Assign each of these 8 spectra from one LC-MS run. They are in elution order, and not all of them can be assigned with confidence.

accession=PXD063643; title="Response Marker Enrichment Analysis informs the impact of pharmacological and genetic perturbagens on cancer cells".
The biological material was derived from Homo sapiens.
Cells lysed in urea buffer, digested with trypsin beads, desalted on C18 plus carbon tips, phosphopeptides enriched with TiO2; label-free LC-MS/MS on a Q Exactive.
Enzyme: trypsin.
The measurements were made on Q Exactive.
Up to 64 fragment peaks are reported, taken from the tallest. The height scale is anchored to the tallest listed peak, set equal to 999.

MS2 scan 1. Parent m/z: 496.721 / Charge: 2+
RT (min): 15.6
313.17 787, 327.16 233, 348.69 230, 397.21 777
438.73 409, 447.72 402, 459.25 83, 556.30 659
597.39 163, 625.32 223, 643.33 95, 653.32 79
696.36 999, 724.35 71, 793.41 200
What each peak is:
459.25: y3 +HFR
556.30: y4 +P
625.32: y5-H3PO4
696.36: y6-H3PO4
348.69: y6-H3PO4^2+
793.41: y7-H3PO4
397.21: y7-H3PO4^2+
Putative IDs:
- TPAS(ph)PHFR (very strong)
Elemental formula: C41H62N13O14P
Calculated monoisotopic mass: 991.4277 Da
Protein's organism: Homo sapiens

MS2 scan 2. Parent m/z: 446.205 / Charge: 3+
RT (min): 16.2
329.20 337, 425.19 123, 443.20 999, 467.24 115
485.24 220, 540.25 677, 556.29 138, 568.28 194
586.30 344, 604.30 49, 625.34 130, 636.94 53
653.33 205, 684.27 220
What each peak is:
684.27: y6
443.20: b4
540.25: b5 +P
653.33: b6 +L
485.24: y5-H3PO4
586.30: y6-H3PO4
425.19: b4-H2O
625.34: a6
Putative IDs:
- RGNDPLTSS(ph)PGR (moderate)
- RGNDPLTS(ph)SPGR (very weak)
Localization is not certain.
Protein's organism: Homo sapiens

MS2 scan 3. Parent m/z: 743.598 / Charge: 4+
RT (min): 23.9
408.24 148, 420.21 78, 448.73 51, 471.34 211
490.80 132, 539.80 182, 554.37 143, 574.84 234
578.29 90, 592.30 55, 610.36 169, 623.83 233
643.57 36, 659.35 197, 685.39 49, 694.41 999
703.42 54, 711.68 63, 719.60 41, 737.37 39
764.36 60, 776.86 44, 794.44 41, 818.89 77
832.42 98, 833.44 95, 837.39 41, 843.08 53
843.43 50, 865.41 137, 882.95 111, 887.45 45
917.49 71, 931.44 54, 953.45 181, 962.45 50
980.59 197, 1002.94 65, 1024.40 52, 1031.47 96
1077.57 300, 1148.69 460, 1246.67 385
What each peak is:
420.21: y4
578.29: y6 +SA
764.36: y8 +GE
865.41: y9 +T
962.45: y18^2+
794.44: b8
776.86: y15-H2O^2+
953.45: y18-H2O^2+
818.89: b15-H2O^2+
Putative IDs:
- AEKPPLSASS(ph)PQQRPPEPETGESAGTSR (weak)
- AEKPPLSAS(ph)SPQQRPPEPETGESAGTSR (very weak)
Localization is not certain.

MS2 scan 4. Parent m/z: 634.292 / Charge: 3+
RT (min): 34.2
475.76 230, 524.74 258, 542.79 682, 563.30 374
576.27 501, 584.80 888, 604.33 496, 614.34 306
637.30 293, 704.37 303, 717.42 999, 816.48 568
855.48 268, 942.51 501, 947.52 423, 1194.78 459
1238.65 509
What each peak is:
604.33: y5
717.42: y6 +I
816.48: y7 +V
947.52: y8 +M
542.79: y9^2+ +H
1238.65: y11 +PG
Putative IDs:
- IS(ph)SKS(ph)PGHMVILDQTK (weak)
- ISS(ph)KS(ph)PGHMVILDQTK (weak)
- IS(ph)S(ph)KSPGHMVILDQTK (very weak)
Localization is not certain.
Protein's organism: Homo sapiens

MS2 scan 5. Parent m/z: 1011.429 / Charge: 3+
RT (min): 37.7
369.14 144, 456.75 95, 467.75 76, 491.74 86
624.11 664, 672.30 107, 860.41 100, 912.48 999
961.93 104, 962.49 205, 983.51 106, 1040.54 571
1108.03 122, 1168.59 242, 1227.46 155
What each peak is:
912.48: y10
456.75: y10^2+
983.51: y11 +A
1040.54: y12 +G
1168.59: y14 +GA
369.14: b4-H3PO4
Putative IDs:
- (ac)-AES(ph)GESGGPPGSQDSAAGAEGAGAPAAAASAEPK (very weak)
- (ac)-AESGESGGPPGSQDS(ph)AAGAEGAGAPAAAASAEPK (very weak)
- (ac)-AESGESGGPPGS(ph)QDSAAGAEGAGAPAAAASAEPK (very weak)
- (ac)-AESGES(ph)GGPPGSQDSAAGAEGAGAPAAAASAEPK (very weak)
Localization is not certain.

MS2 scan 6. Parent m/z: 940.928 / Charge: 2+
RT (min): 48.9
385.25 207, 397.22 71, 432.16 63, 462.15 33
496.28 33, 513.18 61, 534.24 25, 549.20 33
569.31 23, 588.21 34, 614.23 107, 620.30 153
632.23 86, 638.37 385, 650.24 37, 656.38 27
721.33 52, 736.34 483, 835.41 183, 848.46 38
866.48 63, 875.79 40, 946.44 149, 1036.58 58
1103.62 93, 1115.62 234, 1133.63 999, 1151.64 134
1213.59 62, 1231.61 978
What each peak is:
385.25: y3 +PLR
736.34: y6 +PSS(ph)
835.41: y7 +V
1231.61: y11
549.20: b6
650.24: b7 +T
534.24: y4-H2O
638.37: y6-H3PO4
866.48: y8-H3PO4
946.44: y8-H2O
1036.58: y10-H3PO4
1133.63: y11-H3PO4
1213.59: y11-H2O
632.23: b7-H2O
496.28: internal-PGLEV
Putative IDs:
- SMGTGDTPGLEVPSS(ph)PLR (moderate)
- SMGTGDTPGLEVPS(ph)SPLR (very weak)
Localization is not certain.
Protein's organism: Homo sapiens

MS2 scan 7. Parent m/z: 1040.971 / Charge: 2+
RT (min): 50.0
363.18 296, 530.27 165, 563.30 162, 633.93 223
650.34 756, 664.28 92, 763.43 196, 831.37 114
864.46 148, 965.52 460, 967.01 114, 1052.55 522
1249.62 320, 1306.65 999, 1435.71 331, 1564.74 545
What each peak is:
363.18: y3 +SEK
563.30: y5 +SL
650.34: y6 +S
763.43: y7 +I
864.46: y8 +T
965.52: y9 +T
1052.55: y10 +S
1249.62: y12-H3PO4
1306.65: y13-H3PO4
1435.71: y14-H3PO4
1564.74: y15-H3PO4
530.27: b5-H2O
Putative IDs:
- SLAFEEGS(ph)QSTTISSLSEK (very strong)
Elemental formula: C84H138N21O38P
Calculated monoisotopic mass: 2079.9249 Da
Protein's organism: Homo sapiens

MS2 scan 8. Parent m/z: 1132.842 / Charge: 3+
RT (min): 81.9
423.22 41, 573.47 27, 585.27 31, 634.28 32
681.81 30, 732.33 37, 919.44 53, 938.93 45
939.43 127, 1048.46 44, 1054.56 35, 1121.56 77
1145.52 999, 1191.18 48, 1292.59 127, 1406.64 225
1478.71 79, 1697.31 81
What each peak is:
919.44: y7
1048.46: y8 +E
1145.52: y9 +P
1292.59: y10 +F
1406.64: y11 +N
938.93: y16^2+
Putative IDs:
- SVTQATQTS(ph)PGVPWPSQSANFPEFSFDFTR (very weak)
- S(ph)VTQATQTSPGVPWPSQSANFPEFSFDFTR (very weak)
- SVTQATQT(ph)SPGVPWPSQSANFPEFSFDFTR (very weak)
Localization is not certain.